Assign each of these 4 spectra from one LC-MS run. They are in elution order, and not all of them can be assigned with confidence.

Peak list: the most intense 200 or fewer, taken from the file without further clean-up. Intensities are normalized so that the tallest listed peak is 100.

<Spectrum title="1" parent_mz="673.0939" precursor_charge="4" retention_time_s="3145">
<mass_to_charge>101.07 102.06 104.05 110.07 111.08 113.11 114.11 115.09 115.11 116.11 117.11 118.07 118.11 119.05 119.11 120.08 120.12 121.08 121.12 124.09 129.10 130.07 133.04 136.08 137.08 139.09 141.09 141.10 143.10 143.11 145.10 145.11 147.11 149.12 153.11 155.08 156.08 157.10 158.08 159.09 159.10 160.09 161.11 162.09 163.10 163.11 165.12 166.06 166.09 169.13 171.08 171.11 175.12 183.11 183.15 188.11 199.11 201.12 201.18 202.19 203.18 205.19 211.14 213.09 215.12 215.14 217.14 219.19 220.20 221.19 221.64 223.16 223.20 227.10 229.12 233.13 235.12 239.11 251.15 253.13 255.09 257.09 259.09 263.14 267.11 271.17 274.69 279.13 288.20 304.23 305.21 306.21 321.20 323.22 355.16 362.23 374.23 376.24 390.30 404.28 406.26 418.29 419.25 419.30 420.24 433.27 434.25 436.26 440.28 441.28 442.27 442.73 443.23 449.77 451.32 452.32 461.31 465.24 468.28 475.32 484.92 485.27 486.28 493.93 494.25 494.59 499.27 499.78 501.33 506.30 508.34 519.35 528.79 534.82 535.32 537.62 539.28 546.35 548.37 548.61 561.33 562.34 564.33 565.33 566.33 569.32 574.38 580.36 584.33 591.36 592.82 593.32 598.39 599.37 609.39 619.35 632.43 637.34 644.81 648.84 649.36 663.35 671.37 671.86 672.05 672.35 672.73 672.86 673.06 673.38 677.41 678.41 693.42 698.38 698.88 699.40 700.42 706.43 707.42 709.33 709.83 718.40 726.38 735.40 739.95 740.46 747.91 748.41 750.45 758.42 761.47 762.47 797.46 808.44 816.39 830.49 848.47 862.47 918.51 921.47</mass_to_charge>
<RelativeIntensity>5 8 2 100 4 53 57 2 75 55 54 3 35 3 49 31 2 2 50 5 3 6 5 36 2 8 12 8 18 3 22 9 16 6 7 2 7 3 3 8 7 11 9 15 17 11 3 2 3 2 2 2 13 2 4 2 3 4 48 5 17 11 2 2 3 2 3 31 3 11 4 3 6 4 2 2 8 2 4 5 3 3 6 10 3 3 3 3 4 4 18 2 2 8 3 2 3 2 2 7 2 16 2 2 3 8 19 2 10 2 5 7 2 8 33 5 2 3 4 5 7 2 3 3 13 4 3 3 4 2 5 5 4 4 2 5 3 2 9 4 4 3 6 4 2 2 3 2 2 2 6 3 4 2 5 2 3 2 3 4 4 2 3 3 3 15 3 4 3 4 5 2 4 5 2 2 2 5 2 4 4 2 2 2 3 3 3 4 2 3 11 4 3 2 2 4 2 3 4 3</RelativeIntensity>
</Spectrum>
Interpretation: (itraq8)-ITLEHLGIC(cam)C(cam)HEYC(cam)FK(itraq8) as its M+1 isotope
Est. probability: 0.90
Calculated monoisotopic mass: 2687.3483 Da; Bond coverage: 13 of 15; Measured neutral mass: 2688.346 Da (M+1 peak)
Ions assigned:
102.06	imm(E)
110.07	imm(H)
111.08	imm(H) isotope
113.11	reporter
114.11	reporter
115.11	reporter
116.11	reporter
117.11	reporter
118.11	reporter
119.11	reporter
120.12	reporter
121.12	reporter
133.04	imm(C(cam))
136.08	imm(Y)
137.08	imm(Y) isotope
305.21	cleaved tag
306.21	cleaved tag isotope
390.30	a1
418.29	b1
419.30	b1 isotope
449.77	b5^2+
451.32	y1
452.32	y1 isotope
501.33	b2-H2O
506.30	b6^2+
519.35	b2
534.82	b7^2+
535.32	b7^2+ isotope
591.36	b8^2+
598.39	y2
632.43	b3
671.37	b9^2+
758.42	y3
761.47	b4
762.47	b4 isotope
921.47	y4

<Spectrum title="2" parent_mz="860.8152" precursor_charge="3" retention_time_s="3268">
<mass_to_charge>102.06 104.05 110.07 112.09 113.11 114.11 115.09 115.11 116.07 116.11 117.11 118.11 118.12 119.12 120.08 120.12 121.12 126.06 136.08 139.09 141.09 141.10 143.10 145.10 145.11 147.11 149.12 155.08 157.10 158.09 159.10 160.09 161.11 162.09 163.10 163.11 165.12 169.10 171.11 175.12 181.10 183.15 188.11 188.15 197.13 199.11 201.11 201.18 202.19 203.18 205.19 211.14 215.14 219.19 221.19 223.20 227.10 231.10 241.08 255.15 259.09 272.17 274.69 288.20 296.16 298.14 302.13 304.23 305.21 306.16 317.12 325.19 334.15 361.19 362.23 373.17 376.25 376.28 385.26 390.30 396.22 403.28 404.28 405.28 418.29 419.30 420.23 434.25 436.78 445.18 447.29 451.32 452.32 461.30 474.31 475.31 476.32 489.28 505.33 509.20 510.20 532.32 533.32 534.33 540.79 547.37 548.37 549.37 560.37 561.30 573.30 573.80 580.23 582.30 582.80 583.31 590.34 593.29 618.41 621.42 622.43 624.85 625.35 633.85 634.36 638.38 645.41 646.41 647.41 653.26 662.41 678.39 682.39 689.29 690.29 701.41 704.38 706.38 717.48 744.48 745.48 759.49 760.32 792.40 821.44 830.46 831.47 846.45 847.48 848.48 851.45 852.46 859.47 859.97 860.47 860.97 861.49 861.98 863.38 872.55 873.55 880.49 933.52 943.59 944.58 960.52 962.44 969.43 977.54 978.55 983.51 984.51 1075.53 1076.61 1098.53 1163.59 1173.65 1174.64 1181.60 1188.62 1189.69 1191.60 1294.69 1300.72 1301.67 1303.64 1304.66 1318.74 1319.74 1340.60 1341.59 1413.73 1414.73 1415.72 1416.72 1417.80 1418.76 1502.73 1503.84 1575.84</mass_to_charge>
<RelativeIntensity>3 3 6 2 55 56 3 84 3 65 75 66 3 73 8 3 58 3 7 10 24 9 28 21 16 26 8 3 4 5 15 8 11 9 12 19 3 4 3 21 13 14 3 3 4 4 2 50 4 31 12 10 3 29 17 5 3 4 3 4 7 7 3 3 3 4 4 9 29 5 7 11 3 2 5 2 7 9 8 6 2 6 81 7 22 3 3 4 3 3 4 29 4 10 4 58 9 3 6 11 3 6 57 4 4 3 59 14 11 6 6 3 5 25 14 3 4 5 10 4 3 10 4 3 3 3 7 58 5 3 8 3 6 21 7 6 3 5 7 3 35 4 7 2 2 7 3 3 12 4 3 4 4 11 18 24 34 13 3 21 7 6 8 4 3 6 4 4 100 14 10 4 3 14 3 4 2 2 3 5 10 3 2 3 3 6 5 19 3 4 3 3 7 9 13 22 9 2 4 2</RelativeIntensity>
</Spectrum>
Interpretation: (itraq8)-VAPEEH(ox)PTLLTEAPLNPK(itraq8)
Est. probability: 0.55
Alternatives: (itraq8)-VAPEEHP(ox)TLLTEAPLNPK(itraq8) [0.20]; other [0.25]
Localization is not certain.
Measured neutral mass: 2579.424 Da
Ions assigned (top candidate):
102.06	imm(E)
110.07	imm(H)
113.11	reporter
114.11	reporter
115.11	reporter
116.11	reporter
117.11	reporter
118.11	reporter
118.12	reporter
119.12	reporter
120.12	reporter
121.12	reporter
274.69	y2^2+
298.14	internal-APE
302.13	internal-TEA
305.21	cleaved tag
325.19	internal-PLN
376.28	a1
396.22	internal-APLN
404.28	b1
405.28	b1 isotope
436.78	y5^2+
451.32	y1
475.31	b2
476.32	b2 isotope
509.20	internal-PEEH(ox)
510.20	internal-PEEH(ox) isotope
540.79	b7^2+
548.37	y2
549.37	y2 isotope
582.30	b8-H2O^2+
582.80	b8-H2O^2+ isotope
583.31	b8-H2O^2+ 2nd isotope
662.41	y3
701.41	b4
704.38	b10^2+
830.46	b5
831.47	b5 isotope
872.55	y5
873.55	y5 isotope
943.59	y6
983.51	b6
984.51	b6 isotope
1163.59	b8-H2O
1173.65	y8
1181.60	b8
1294.69	b9

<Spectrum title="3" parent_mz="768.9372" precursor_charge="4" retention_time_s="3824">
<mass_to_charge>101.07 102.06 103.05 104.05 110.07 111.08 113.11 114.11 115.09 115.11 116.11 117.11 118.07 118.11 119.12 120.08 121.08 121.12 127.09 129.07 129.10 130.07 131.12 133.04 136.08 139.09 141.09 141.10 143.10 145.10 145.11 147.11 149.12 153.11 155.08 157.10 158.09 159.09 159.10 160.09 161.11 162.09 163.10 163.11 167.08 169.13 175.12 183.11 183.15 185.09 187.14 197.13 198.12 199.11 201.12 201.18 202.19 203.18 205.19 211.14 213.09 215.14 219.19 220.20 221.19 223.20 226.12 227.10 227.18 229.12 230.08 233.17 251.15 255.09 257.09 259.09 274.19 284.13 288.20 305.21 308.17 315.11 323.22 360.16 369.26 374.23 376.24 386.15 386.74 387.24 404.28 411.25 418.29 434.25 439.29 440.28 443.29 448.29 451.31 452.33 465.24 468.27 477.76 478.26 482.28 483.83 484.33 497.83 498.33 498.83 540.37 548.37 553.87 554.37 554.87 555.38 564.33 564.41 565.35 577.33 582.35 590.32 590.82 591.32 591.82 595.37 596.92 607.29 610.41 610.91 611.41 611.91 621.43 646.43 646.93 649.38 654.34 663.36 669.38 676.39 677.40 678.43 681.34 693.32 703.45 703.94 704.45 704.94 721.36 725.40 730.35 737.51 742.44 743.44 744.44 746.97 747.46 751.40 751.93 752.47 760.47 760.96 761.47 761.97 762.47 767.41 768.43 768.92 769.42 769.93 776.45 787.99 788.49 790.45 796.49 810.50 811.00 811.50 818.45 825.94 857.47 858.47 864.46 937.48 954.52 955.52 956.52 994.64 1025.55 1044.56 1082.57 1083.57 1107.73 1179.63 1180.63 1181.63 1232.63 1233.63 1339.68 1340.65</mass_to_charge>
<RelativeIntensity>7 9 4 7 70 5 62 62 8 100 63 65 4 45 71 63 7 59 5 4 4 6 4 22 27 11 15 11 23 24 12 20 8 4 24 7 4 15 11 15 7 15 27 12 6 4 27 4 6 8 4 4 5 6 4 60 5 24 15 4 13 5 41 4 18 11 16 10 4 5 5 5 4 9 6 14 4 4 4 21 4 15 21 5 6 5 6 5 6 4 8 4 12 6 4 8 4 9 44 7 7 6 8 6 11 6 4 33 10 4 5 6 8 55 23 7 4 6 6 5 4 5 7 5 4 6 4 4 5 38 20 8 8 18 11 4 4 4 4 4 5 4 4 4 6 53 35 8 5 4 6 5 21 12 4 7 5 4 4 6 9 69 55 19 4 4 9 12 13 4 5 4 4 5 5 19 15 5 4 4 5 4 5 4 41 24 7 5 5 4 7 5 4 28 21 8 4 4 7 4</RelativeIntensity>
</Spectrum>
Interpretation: (itraq8)-K(itraq8)GTVLLADNVIC(cam)PGAPDFLAHVR as its M+1 isotope
Est. probability: 0.99
Calculated monoisotopic mass: 3070.7211 Da; Bond coverage: 21 of 22; Measured neutral mass: 3071.720 Da (M+1 peak)
Ions assigned:
110.07	imm(H)
111.08	imm(H) isotope
113.11	reporter
114.11	reporter
115.11	reporter
116.11	reporter
117.11	reporter
118.11	reporter
119.12	reporter
121.12	reporter
133.04	imm(C(cam))
158.09	y1-NH3
175.12	y1
226.12	internal-PGA
274.19	y2
284.13	internal-APD
308.17	internal-AHV
315.11	internal-C(cam)PG
360.16	internal-PDF
369.26	b1^2+
386.15	internal-C(cam)PGA
411.25	y3
439.29	b3-H2O^2+
448.29	b3^2+
477.76	y8^2+
478.26	y8^2+ isotope
482.28	y4
497.83	b4^2+
498.33	b4^2+ isotope
498.83	b4^2+ 2nd isotope
554.37	b5^2+
554.87	b5^2+ isotope
590.32	y11^2+
595.37	y5
610.91	b6^2+
611.41	b6^2+ isotope
611.91	b6^2+ 2nd isotope
646.43	b7^2+
703.94	b8^2+
704.45	b8^2+ isotope
725.40	y6-NH3
737.51	b1
742.44	y6
743.44	y6 isotope
744.44	y6 2nd isotope
752.47	b9-NH3^2+
760.96	b9^2+
761.47	b9^2+ isotope
761.97	b9^2+ 2nd isotope
762.47	b9^2+ 3rd isotope
810.50	b10^2+
811.00	b10^2+ isotope
811.50	b10^2+ 2nd isotope
857.47	y7
937.48	y8-NH3
954.52	y8
955.52	y8 isotope
956.52	y8 2nd isotope
994.64	b4
1025.55	y9
1082.57	y10
1083.57	y10 isotope
1107.73	b5
1179.63	y11
1180.63	y11 isotope
1181.63	y11 2nd isotope
1339.68	y12

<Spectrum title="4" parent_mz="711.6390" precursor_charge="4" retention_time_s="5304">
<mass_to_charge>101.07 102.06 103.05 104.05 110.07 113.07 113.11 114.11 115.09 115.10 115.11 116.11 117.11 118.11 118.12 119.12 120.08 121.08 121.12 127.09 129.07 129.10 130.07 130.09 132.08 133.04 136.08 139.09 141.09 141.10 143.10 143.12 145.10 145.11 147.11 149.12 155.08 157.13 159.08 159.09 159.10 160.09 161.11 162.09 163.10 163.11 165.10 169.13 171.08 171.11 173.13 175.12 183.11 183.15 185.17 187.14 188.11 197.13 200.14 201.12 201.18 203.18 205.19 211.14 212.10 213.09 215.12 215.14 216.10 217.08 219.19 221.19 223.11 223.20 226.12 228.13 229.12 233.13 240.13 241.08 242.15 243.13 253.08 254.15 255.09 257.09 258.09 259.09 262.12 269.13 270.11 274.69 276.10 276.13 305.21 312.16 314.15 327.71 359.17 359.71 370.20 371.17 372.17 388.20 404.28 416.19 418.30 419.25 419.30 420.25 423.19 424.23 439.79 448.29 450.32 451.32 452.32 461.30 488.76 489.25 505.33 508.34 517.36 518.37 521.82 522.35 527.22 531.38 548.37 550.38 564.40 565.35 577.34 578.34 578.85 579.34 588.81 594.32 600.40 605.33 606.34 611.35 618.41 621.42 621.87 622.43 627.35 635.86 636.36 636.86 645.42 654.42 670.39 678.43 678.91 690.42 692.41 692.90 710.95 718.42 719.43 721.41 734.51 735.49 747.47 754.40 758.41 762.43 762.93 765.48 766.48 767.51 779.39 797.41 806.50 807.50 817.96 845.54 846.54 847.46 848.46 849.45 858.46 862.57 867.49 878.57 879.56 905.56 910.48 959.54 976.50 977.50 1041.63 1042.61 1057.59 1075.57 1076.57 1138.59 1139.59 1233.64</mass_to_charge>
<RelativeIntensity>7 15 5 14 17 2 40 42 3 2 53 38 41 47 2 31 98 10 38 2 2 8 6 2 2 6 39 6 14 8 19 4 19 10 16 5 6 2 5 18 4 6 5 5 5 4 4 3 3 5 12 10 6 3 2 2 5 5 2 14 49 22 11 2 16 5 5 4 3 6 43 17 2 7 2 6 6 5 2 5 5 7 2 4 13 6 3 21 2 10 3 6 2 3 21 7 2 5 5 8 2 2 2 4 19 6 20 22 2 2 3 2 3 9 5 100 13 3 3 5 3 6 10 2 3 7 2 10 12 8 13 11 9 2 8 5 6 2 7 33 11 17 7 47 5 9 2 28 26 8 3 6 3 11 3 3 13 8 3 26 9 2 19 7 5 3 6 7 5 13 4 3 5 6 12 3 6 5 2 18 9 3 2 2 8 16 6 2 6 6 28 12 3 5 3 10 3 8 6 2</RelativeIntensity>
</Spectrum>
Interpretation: (itraq8)-NWIEEVTGMSIGPNFQLGLK(itraq8) as its M+2 isotope
Est. probability: 0.75
Alternatives: (itraq8)-NWIEEVTGMSIGPN(deam)FQLGLK(itraq8) as its M+1 isotope [0.20]
Deamidation and a 13C precursor both add about 1 Da.
Measured neutral mass: 2842.527 Da (M+2 peak)
Ions assigned (top candidate):
101.07	imm(Q)
102.06	imm(E)
104.05	imm(M)
113.11	reporter
114.11	reporter
115.11	reporter
116.11	reporter
117.11	reporter
118.11	reporter
118.12	reporter
119.12	reporter
121.12	reporter
159.09	imm(W)
258.09	internal-GMS-H2O
269.13	internal-GPN
276.10	internal-GMS
305.21	cleaved tag
359.17	internal-PNF
372.17	internal-IEE
416.19	internal-GPNF
419.25	b1
420.25	b1 isotope
451.32	y1
452.32	y1 isotope
505.33	y6^2+
564.40	y2
577.34	a2
578.34	a2 isotope
579.34	a2 2nd isotope
605.33	b2
606.34	b2 isotope
621.42	y3
690.42	a3
718.42	b3
719.43	b3 isotope
734.51	y4
845.54	y5-NH3
846.54	y5-NH3 isotope
847.46	b4
848.46	b4 isotope
862.57	y5
976.50	b5
977.50	b5 isotope
1075.57	b6
1076.57	b6 isotope
1233.64	b8

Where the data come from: Derived from Homo sapiens. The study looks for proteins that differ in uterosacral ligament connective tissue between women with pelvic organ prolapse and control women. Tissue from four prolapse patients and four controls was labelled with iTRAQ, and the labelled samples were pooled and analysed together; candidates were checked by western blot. The proteins underwent trypsin digestion. Mass spectrometer: Q Exactive.